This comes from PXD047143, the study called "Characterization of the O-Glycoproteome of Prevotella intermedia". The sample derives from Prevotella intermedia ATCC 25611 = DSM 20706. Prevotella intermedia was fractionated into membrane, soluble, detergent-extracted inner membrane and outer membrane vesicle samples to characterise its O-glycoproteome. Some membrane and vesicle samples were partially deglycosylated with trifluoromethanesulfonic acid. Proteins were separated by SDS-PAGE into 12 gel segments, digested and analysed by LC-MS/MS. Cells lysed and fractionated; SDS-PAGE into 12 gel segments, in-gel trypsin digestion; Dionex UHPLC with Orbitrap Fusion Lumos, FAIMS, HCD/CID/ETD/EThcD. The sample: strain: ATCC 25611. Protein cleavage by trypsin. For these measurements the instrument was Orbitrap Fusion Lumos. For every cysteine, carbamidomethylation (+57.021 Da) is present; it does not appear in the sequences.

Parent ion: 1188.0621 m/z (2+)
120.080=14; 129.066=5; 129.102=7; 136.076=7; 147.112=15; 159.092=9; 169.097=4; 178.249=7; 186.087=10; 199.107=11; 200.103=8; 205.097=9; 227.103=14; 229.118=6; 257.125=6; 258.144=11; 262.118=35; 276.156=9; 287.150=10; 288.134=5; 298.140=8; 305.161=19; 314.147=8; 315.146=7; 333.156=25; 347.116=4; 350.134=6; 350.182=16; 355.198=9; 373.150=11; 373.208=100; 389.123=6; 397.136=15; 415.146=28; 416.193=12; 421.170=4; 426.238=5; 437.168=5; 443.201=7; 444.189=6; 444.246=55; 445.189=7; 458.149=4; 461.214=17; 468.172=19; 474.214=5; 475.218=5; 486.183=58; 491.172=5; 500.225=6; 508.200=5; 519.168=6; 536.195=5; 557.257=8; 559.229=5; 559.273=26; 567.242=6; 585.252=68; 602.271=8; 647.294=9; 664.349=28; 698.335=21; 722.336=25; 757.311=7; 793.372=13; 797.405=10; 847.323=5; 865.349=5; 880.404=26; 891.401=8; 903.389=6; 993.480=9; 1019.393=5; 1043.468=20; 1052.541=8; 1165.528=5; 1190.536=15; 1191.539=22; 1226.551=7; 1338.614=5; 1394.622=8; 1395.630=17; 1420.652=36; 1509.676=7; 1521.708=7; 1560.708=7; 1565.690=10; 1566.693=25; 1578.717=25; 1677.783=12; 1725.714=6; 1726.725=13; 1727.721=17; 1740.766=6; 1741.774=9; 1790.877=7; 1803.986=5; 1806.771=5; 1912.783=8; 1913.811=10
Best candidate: (+26)-ESGDAVLVGTPSAGDTGGNPCLFK
P(correct): 0.85
Mods: an acetaldehyde adduct on the N-terminus
Calculated mass: 2374.1111 Da
Error: -0.6 ppm
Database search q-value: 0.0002
Order not shown by the fragments: E1-D4, P11-A13, G14-D15, T16-N19, P20-F23
Ion assignments:
585.252  b6
486.183  b5
1420.652  y14
664.349  y5
415.146  b4
1578.717  y16
698.335  b7
468.172  b5-H2O
147.112  y1
397.136  b4-H2O
120.080  immonium F
1677.783  y17
258.144  internal VGT
797.405  b8
355.198  internal VGTP
993.480  y9
557.257  a6
129.102  y1-H2O
1560.708  y16-H2O
1521.708  y15
1790.877  y18
567.242  b6-H2O
1165.528  y11